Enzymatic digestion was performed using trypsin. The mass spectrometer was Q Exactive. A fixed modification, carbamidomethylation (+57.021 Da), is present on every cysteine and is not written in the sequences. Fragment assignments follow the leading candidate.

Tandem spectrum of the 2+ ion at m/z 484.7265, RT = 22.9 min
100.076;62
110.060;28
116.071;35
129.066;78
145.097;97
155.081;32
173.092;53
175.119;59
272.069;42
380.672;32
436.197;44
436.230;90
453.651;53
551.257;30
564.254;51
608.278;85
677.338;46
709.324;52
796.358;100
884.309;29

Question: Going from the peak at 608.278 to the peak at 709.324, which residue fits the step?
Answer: Delta = 101.046; match: threonine (T) (residue mass 101.048).

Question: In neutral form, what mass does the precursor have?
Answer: It comes to 967.438 Da, via (m/z − 1.00728) × 2.

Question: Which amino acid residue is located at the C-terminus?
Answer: The residue is arginine (R).

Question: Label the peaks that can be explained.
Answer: {"145.097": "a2", "155.081": "b2-H2O", "173.092": "b2", "175.119": "y1", "436.230": "y3", "551.257": "y4", "608.278": "y5", "709.324": "y6", "796.358": "y7"}

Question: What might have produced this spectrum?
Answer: ATSTGDFNR (confidence 0.99)

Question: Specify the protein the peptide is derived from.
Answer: Thrombospondin-4 (THBS4, F7E0P3), residues 213 to 221.

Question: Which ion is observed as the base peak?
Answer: Peak at m/z 796.358, assigned y7: the last 7 residues (STGDFNR), charge 1+.

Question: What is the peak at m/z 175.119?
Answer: That peak, m/z 175.119, is y1: the last residue (R), charge 1+.